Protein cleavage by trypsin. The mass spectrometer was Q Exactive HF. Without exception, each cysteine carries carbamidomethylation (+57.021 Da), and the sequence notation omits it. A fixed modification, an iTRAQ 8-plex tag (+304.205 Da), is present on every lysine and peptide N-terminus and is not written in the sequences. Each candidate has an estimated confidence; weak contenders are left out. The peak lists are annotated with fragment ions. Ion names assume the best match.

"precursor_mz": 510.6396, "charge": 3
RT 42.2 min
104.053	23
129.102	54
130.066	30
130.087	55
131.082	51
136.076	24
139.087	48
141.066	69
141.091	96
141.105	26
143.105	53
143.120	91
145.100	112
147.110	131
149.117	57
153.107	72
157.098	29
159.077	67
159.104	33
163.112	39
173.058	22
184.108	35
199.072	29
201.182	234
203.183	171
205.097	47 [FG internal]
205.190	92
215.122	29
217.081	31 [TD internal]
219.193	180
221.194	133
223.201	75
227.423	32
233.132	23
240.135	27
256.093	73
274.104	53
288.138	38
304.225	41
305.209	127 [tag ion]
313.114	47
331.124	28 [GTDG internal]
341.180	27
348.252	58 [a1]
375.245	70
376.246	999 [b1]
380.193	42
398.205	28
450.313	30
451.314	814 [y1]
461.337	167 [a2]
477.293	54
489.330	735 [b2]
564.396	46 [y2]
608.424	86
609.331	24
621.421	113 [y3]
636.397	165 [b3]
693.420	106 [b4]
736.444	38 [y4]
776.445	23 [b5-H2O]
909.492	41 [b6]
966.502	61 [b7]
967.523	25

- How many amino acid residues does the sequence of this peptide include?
  The peptide has 9 residues.

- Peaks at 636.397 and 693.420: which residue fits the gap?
  They sit 57.023 apart, and that matches glycine (G) (residue mass 57.021).

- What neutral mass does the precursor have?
  Using (m/z − 1.00728) × 3, the mass is 1528.897 Da.

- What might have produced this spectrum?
  ALFGTDGIK
Confidence: 0.99